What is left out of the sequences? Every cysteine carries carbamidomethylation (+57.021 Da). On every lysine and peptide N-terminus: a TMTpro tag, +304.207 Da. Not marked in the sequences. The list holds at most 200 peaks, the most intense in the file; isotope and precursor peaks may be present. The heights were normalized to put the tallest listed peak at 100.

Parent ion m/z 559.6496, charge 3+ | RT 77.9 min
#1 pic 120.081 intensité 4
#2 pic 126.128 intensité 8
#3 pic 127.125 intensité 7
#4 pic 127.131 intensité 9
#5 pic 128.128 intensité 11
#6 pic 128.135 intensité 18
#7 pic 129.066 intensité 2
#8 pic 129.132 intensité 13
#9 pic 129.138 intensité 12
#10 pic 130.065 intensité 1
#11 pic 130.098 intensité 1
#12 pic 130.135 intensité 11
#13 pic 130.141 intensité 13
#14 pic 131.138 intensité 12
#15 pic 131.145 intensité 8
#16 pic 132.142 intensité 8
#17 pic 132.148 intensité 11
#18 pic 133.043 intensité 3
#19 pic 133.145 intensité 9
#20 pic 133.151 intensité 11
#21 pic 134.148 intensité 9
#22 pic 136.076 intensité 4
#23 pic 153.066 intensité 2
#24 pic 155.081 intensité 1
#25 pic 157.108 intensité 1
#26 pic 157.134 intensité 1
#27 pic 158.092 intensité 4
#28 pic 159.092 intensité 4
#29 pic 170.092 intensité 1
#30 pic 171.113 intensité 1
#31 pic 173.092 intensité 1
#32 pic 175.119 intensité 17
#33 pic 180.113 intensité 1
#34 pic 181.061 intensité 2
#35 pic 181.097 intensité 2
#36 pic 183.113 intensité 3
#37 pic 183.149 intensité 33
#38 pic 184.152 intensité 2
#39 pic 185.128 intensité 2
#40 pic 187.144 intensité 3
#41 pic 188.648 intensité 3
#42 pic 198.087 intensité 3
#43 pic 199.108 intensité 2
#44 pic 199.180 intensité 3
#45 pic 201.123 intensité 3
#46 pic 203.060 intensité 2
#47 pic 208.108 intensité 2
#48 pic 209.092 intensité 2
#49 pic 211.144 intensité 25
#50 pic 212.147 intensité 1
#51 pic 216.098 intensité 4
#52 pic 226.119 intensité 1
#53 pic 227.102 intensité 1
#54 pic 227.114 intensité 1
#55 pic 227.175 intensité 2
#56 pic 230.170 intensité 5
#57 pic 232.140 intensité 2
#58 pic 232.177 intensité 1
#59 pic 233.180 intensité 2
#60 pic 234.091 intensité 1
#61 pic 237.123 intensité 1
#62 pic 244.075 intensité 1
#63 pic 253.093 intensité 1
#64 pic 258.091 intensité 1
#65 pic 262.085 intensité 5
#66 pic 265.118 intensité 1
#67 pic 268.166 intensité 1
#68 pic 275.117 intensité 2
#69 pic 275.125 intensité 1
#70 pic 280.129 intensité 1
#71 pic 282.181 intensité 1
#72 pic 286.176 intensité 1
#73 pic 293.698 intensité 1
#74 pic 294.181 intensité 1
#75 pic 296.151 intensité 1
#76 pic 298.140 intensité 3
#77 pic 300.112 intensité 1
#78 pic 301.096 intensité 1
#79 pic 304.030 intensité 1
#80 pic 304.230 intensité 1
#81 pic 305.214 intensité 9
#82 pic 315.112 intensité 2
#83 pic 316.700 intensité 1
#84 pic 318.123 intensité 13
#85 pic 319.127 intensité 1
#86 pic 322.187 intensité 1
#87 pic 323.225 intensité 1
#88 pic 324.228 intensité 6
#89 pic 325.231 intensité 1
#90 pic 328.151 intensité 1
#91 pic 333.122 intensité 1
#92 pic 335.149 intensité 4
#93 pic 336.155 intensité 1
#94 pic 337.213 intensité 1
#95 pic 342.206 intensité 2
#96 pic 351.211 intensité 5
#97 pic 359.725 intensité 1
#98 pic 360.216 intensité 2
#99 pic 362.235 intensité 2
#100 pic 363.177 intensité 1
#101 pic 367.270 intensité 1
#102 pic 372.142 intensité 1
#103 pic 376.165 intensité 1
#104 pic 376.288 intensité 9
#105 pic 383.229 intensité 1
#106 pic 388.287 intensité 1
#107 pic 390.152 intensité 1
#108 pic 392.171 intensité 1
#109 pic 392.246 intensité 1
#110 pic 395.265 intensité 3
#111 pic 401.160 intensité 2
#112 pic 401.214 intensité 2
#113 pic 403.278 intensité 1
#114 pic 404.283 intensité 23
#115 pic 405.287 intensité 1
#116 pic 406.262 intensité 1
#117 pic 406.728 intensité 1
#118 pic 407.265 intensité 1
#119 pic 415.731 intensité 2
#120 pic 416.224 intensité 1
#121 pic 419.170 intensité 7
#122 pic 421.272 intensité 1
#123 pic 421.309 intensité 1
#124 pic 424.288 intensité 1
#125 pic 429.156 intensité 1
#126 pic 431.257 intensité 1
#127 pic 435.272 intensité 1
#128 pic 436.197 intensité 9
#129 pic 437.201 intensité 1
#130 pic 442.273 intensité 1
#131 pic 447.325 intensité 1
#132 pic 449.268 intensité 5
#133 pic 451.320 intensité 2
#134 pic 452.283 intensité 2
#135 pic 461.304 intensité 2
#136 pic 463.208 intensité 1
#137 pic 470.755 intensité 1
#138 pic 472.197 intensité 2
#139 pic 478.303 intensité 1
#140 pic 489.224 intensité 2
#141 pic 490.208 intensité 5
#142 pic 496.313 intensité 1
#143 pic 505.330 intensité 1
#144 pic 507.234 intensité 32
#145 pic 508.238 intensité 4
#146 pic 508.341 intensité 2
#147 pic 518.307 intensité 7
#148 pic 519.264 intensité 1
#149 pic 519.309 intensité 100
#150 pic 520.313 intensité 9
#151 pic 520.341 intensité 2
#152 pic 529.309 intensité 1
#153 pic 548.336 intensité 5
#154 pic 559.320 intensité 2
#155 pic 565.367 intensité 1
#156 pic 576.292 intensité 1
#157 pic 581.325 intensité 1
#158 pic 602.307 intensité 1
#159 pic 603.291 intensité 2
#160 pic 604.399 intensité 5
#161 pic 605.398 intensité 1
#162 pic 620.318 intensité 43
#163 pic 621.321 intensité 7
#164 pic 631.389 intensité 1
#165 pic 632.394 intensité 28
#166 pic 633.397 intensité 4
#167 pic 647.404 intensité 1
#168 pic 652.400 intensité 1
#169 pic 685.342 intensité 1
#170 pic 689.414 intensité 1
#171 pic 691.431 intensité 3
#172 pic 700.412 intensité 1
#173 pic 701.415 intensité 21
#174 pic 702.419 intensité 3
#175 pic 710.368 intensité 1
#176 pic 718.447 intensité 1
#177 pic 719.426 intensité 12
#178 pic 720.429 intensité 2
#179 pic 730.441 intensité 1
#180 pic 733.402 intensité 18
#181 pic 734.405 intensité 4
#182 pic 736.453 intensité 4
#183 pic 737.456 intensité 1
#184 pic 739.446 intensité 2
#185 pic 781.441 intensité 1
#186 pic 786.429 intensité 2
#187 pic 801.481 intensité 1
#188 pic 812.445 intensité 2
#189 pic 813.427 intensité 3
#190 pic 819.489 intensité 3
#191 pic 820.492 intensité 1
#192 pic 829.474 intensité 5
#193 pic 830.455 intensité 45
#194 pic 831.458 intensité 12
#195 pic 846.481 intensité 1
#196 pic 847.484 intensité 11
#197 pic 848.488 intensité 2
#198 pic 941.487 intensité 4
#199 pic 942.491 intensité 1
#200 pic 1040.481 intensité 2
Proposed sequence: VDLSQPLIATCR - confident, 99%
Formula: C66[13C]7H126N18[15N]2O22S | Theoretical neutral mass: 1675.9252 Da | Mass error: +1.1 ppm | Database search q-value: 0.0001 | Protein: Thiosulfate sulfurtransferase (Tst, P24329) | Position in protein: 238-249
Annotated peaks: 126.13 -> reporter | 127.13 -> reporter | 127.13 -> reporter | 128.13 -> reporter | 128.14 -> reporter | 129.13 -> reporter | 129.14 -> reporter | 130.14 -> reporter | 130.14 -> reporter | 131.14 -> reporter | 131.15 -> reporter | 132.14 -> reporter | 132.15 -> reporter | 133.04 -> imm. C(cam) | 133.15 -> reporter | 133.15 -> reporter | 134.15 -> reporter | 155.08 -> AT-H2O internal | 157.11 -> y1-H2O | 157.13 -> IA-CO internal | 158.09 -> y1-NH3 | 173.09 -> AT internal | 175.12 -> y1 | 183.11 -> LS-H2O internal | 183.15 -> PL-CO internal | 184.15 -> PL-CO internal iso1 | 185.13 -> IA internal | 198.09 -> SQ-H2O internal | 199.18 -> LI-CO internal | 201.12 -> LS internal | 211.14 -> PL internal | 212.15 -> PL internal iso1 | 216.10 -> SQ internal | 226.12 -> QP internal | 227.18 -> LI internal | 234.09 -> TC-CO internal | 244.08 -> TC-H2O internal | 262.09 -> TC internal | 268.17 -> IAT-H2O internal | 286.18 -> IAT internal | 305.21 -> intact tag | 315.11 -> ATC-H2O internal | 318.12 -> y2-NH3 | 319.13 -> y2-NH3 iso1 | 324.23 -> PLI internal | 325.23 -> PLI internal iso1 | 333.12 -> ATC internal | 335.15 -> y2 | 336.16 -> y2 iso1 | 376.29 -> a1 | 395.27 -> PLIA internal | 404.28 -> b1 | 405.29 -> b1 iso1 | 406.73 -> y7-H2O(2+) | 415.73 -> y7(2+) | 419.17 -> y3-NH3 | 436.20 -> y3 | 437.20 -> y3 iso1 | 470.76 -> y8-H2O(2+) | 489.22 -> y4-H2O | 490.21 -> y4-NH3 | 496.31 -> PLIAT internal | 507.23 -> y4 | 508.24 -> y4 iso1 | 519.31 -> b2 | 520.31 -> b2 iso1 | 602.31 -> y5-H2O | 603.29 -> y5-NH3 | 604.40 -> a3 | 605.40 -> a3 iso1 | 620.32 -> y5 | 621.32 -> y5 iso1 | 632.39 -> b3 | 633.40 -> b3 iso1 | 691.43 -> a4 | 701.42 -> b4-H2O | 702.42 -> b4-H2O iso1 | 719.43 -> b4 | 720.43 -> b4 iso1 | 733.40 -> y6 | 734.41 -> y6 iso1 | 812.45 -> y7-H2O | 813.43 -> y7-NH3 | 819.49 -> a5 | 820.49 -> a5 iso1 | 829.47 -> b5-H2O | 830.46 -> y7 | 831.46 -> y7 iso1 | 847.48 -> b5 | 848.49 -> b5 iso1 | 941.49 -> y8-NH3 | 942.49 -> y8-NH3 iso1

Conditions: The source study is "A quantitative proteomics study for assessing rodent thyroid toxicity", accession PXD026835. The biological material was derived from Rattus norvegicus. The sample: strain: Wistar (RjHan:WI), male; material: liver; fraction: 2. The proteins underwent trypsin digestion. Acquired on Q Exactive HF with HCD.